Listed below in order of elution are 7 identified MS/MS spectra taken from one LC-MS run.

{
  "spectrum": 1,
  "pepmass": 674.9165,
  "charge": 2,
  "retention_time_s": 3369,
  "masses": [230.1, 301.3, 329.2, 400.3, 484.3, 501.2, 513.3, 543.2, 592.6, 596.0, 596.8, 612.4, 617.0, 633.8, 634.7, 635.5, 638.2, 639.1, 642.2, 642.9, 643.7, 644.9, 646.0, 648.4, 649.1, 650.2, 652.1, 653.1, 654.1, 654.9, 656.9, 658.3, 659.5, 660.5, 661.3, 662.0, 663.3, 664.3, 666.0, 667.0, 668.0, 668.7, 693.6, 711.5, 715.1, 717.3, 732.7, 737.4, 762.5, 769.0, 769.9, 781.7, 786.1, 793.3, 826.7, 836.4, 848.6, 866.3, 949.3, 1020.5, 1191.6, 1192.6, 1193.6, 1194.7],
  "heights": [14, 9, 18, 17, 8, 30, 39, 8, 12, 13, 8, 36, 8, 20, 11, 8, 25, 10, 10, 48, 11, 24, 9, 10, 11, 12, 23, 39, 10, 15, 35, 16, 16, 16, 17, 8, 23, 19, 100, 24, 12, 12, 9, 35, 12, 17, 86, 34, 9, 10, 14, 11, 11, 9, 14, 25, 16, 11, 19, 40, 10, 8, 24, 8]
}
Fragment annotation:
301.3: a1
329.2: b1
400.3: b2
484.3: y5-NH3
501.2: y5
513.3: b3
543.2: b9-H2O 2+
612.4: b4
638.2: y6
639.1: y6 13C
666.0: precursor-H2O 2+
711.5: b5
737.4: y7
836.4: y8
848.6: b6
1020.5: y10
Ranked matches: {"[TMT6plex]-VALVVHPGTAR": 0.99}
Intensity explained: 36% | Protein's organism: Homo sapiens

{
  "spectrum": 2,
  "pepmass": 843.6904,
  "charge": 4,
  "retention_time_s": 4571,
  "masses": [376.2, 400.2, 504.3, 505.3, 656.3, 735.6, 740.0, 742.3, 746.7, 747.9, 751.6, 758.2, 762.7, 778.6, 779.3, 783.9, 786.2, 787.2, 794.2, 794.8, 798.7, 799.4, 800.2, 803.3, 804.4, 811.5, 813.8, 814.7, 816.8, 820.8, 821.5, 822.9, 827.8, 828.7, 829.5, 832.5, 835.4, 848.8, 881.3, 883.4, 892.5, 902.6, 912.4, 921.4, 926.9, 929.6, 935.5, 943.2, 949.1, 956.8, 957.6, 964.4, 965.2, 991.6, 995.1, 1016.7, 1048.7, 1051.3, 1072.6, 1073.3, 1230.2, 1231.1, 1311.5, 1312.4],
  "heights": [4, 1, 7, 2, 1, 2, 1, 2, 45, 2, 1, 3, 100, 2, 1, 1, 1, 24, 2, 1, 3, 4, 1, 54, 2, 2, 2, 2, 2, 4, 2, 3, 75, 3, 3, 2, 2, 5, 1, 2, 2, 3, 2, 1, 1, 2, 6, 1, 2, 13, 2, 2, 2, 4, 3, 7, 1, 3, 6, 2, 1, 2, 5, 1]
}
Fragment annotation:
376.2: y1
504.3: y2
505.3: y2 13C
803.3: y5
804.4: y5 13C
902.6: y6
1072.6: b10
Ranked matches: {"[TMT6plex]-SEPGGGGGEDGSAGLEVSAVQNVADVSVLQK[TMT6plex]": 0.90}
Intensity explained: 17% | Protein's organism: Homo sapiens

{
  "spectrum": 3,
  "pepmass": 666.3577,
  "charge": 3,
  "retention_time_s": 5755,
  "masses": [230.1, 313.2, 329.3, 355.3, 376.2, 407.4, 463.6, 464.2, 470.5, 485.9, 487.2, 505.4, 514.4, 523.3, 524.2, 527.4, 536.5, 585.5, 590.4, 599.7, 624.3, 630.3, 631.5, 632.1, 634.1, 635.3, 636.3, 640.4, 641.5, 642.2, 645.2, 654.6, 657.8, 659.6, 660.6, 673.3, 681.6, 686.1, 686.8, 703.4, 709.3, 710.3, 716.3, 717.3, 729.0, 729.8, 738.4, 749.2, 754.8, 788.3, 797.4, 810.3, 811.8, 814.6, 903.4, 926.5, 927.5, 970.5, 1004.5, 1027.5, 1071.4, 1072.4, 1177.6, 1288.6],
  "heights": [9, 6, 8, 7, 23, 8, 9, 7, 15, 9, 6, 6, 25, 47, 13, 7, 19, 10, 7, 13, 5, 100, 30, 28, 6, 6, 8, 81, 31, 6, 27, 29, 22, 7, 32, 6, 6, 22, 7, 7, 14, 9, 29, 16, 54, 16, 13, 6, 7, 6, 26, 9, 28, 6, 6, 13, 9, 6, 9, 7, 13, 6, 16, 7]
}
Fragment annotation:
329.3: b1
355.3: y3 2+
376.2: y1
407.4: b6 2+
463.6: b7 2+
485.9: y5 2+
487.2: b3
514.4: b8 2+
523.3: y2
524.2: y2 13C
527.4: y6-H2O 2+
536.5: y6 2+
585.5: b9-H2O 2+
645.2: b10 2+
660.6: precursor-H2O 3+
709.3: y3
716.3: b5
717.3: b5 13C
729.0: b11-H2O 2+
810.3: y4
811.8: b12 2+
926.5: b7
927.5: b7 13C
970.5: y5
1027.5: b8
1071.4: y6
1072.4: y6 13C
1288.6: b10
Ranked matches: {"[TMT6plex]-VTGTQPITC[Carbamidomethyl]TWM[Oxidation]K[TMT6plex]": 0.99}
Intensity explained: 44% | Protein's organism: Homo sapiens

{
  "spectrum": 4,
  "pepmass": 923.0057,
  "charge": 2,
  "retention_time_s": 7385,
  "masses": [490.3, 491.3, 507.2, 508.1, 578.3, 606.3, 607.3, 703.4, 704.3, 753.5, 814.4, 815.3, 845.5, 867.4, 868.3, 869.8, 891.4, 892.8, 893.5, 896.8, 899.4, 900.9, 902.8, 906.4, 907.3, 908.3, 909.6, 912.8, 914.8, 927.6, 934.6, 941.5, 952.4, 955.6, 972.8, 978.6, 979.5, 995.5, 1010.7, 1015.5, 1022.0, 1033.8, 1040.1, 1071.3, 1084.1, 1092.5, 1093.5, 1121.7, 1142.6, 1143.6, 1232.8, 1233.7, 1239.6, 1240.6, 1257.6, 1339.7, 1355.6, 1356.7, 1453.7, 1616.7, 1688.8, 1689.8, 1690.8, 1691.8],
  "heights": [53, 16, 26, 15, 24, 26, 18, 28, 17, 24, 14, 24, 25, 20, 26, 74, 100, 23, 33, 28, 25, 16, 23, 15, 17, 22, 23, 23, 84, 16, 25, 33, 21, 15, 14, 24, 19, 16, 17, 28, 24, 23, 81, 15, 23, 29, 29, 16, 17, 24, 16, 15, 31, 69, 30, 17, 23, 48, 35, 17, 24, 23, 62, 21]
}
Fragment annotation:
490.3: y3
491.3: y3 13C
507.2: b2
578.3: a3
606.3: b3
703.4: y5
704.3: y5 13C
753.5: b4
814.4: y6-NH3
867.4: b5
914.8: precursor-NH3 2+
978.6: y7
1092.5: y8
1142.6: b7
1239.6: y9
1355.6: b9
Ranked matches: {"[TMT6plex]-YNVFNFQNVGGK[TMT6plex]": 0.99}
Intensity explained: 25% | Protein's organism: Homo sapiens

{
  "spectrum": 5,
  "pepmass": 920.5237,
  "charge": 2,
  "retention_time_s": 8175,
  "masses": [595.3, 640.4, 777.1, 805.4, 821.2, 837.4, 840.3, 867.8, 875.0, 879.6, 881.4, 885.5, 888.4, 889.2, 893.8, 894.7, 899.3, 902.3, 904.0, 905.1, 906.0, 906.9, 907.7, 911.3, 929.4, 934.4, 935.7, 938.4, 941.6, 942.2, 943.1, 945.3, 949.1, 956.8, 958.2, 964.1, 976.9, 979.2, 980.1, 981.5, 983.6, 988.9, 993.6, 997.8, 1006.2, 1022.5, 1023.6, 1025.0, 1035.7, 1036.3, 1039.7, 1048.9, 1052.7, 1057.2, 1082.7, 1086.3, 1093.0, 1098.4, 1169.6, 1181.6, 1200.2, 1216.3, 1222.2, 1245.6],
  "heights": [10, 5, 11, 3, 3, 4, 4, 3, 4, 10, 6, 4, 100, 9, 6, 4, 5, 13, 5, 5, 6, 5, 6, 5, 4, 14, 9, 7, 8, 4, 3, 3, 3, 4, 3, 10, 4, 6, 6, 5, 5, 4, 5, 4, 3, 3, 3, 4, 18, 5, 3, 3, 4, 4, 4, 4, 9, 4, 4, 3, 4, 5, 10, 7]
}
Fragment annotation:
595.3: y5
837.4: y7
902.3: b6
938.4: y8
1098.4: b8-H2O
1245.6: b9
Ranked matches: {"[TMT6plex]-GM[Oxidation]AFLHTLEPLIPR": 0.90}
Intensity explained: 10% | Protein's organism: Homo sapiens

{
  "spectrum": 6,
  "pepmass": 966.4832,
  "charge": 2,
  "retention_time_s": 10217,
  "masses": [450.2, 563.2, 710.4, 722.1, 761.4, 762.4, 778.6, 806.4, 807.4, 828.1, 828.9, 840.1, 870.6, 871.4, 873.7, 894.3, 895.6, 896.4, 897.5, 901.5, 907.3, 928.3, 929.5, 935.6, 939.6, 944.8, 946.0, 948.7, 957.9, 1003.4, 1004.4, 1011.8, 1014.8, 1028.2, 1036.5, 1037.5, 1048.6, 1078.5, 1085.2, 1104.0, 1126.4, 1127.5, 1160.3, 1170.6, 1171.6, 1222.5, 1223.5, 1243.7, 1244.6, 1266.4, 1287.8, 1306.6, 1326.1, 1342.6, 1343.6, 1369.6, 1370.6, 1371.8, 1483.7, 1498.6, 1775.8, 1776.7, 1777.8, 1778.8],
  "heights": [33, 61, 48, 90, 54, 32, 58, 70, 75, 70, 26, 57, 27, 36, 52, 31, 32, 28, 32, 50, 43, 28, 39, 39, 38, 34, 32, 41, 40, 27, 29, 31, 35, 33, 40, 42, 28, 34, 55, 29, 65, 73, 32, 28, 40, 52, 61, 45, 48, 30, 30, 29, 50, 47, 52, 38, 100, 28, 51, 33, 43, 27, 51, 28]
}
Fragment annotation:
450.2: b2
563.2: y4 or b3
710.4: b4
806.4: y6
896.4: b5
1036.5: y8
1126.4: b7
1222.5: y9
1369.6: y10 or b9
Ranked matches: {"[TMT6plex]-GYLFWTEWGQYPR": 0.90}
Intensity explained: 16% | Protein's organism: Homo sapiens

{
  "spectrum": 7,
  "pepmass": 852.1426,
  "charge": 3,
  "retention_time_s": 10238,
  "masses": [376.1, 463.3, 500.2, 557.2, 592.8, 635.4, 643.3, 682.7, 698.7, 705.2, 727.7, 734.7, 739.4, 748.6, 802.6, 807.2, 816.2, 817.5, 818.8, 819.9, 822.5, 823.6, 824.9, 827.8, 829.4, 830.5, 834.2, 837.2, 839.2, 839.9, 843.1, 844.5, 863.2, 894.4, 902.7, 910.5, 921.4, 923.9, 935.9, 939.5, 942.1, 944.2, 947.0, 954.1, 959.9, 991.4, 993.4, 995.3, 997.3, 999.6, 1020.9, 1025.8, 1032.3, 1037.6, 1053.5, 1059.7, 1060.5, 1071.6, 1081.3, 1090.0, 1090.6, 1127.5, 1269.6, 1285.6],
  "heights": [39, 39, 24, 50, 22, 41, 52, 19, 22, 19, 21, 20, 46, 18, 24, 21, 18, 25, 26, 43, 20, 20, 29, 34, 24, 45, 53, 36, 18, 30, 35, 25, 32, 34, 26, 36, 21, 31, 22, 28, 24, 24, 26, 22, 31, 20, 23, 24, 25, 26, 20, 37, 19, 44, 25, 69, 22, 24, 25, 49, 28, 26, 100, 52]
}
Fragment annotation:
376.1: y1
463.3: y2
557.2: b3
592.8: b9 2+
635.4: y9 2+
643.3: b10 2+
682.7: b11-H2O 2+
739.4: b12-H2O 2+
748.6: b12 2+
942.1: y15-H2O 2+
999.6: y16 2+
1037.6: b17-H2O 2+
1059.7: y7
1060.5: y7 13C
1090.0: b18 2+
1127.5: b8
1269.6: y9
1285.6: b10
Ranked matches: {"[TMT6plex]-VDIPC[Carbamidomethyl]NAQGTPLPVITWSK[TMT6plex]": 0.90}
Intensity explained: 37% | Protein's organism: Homo sapiens

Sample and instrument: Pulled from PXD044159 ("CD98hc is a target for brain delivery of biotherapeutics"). The sample comes from Homo sapiens. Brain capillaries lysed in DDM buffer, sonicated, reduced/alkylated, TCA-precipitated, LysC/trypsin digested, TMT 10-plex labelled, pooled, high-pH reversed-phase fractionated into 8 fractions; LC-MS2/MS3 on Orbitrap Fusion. The peptides come from proteins digested with trypsin. MS instrument: Orbitrap Fusion | fragmentation: CID. Fragment masses are of low resolution, good to about 0.5 m/z.